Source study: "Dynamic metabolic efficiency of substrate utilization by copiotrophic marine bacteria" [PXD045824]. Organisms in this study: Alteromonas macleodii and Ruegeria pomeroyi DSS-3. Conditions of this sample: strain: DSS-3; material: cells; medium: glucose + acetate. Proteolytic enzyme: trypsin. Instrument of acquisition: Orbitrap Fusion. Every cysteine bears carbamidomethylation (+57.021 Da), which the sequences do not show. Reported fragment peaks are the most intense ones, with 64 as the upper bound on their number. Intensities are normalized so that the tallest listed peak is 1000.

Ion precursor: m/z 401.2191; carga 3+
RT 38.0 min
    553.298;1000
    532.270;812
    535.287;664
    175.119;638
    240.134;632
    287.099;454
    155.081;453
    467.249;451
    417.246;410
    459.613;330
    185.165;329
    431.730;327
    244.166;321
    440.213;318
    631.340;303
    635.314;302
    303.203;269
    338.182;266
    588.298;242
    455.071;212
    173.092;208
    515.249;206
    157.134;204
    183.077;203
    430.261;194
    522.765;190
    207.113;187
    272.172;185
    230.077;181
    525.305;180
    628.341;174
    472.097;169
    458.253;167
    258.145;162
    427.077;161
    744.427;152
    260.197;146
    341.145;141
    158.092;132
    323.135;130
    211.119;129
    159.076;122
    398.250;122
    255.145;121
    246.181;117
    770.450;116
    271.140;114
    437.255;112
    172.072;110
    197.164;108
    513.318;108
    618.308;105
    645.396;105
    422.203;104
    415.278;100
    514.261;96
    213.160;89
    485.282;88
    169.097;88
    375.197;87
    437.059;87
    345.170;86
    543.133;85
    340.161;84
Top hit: EAEKLVDNGVK
Probability correct: 99%
Modifications: none
Calculated monoisotopic mass: 1200.6350 Da
Precursor mass error: +0.4 ppm
Intensity explained: 32%
Bonds covered: 6 of 10
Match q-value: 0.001
From protein: Ribosomal protein uS12 methylthiotransferase RimO (rimO, Q5LUV8)
Species: Ruegeria pomeroyi
Precursor neutral mass: 1200.635 Da
Annotated peaks:
    553.298;1000 b5-H2O
    532.270;812 y5
    535.287;664 none
    175.119;638 none
    240.134;632 none
    287.099;454 int DNG
    155.081;453 none
    467.249;451 none
    417.246;410 y4
    459.613;330 none
    185.165;329 none
    431.730;327 none
    244.166;321 none
    440.213;318 b4-H2O
    631.340;303 y6
    635.314;302 none
    303.203;269 y3
    338.182;266 none
    588.298;242 none
    455.071;212 none
    173.092;208 a2
    515.249;206 y5-NH3
    157.134;204 none
    183.077;203 b2-H2O
    430.261;194 none
    522.765;190 none
    207.113;187 none
    272.172;185 none
    230.077;181 none
    525.305;180 none
    628.341;174 none
    472.097;169 none
    458.253;167 none
    258.145;162 none
    427.077;161 none
    744.427;152 y7
    260.197;146 none
    341.145;141 none
    158.092;132 none
    323.135;130 none
    211.119;129 none
    159.076;122 none
    398.250;122 none
    255.145;121 none
    246.181;117 y2
    770.450;116 none
    271.140;114 int NGV
    437.255;112 none
    172.072;110 none
    197.164;108 none
    513.318;108 none
    618.308;105 none
    645.396;105 none
    422.203;104 none
    415.278;100 none
    514.261;96 y5-H2O
    213.160;89 none
    485.282;88 none
    169.097;88 none
    375.197;87 none
    437.059;87 none
    345.170;86 none
    543.133;85 none
    340.161;84 none